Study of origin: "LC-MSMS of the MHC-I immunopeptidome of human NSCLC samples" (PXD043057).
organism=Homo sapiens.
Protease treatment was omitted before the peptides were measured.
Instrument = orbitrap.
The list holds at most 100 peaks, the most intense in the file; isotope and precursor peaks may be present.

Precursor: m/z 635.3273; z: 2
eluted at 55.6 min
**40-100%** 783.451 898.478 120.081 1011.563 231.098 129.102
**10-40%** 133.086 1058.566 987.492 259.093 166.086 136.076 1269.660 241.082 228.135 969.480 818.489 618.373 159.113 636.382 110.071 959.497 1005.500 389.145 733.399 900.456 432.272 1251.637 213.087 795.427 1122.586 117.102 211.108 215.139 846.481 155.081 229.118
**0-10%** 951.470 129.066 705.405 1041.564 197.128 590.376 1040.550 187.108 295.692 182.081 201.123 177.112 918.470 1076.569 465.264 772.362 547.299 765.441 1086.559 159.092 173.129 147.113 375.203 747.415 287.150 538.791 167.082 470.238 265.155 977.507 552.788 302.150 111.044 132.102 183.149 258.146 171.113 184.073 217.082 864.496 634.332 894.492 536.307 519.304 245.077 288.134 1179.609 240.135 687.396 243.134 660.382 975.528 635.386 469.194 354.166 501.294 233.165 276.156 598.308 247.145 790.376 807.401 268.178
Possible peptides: {"EELDFRKSVF": 0.99}
Bond coverage: 7 of 9 | Protein: Lamin-B2 (LMNB2, Q03252) | Protein's organism: Homo sapiens | Observed mass: 1268.640 Da | Order not shown by the fragments: F5-R6
Fragment assignments: 166.086 y1, 265.155 y2, 783.451 y6, 898.478 y7, 1011.563 y8, 259.093 b2, 790.376 b6, 918.470 b7, 1005.500 b8, 552.788 b9²⁺, 247.145 y2-H2O, 618.373 y5-H2O, 765.441 y6-H2O, 1122.586 y9-H2O, 241.082 b2-H2O, 354.166 b3-H2O, 469.194 b4-H2O, 772.362 b6-H2O, 900.456 b7-H2O, 987.492 b8-H2O, 1086.559 b9-H2O, 231.098 a2, 977.507 a8, 159.113 int(SV-CO), 187.108 int(SV), 201.123 int(LD-CO), 215.139 int(EL-CO), 229.118 int(LD), 243.134 int(EL), 432.272 int(FRK), 519.304 int(FRKS), 547.299 int(DFRK), 120.081 imm. F
Likely also present: VQFVTGTFIEK, 2+, precursor 634.85. Ions: 147.113 y1, 228.135 b2, 276.156 y2, 375.203 b3, 536.307 y4, 795.427 y7, 894.492 y8, 1041.564 y9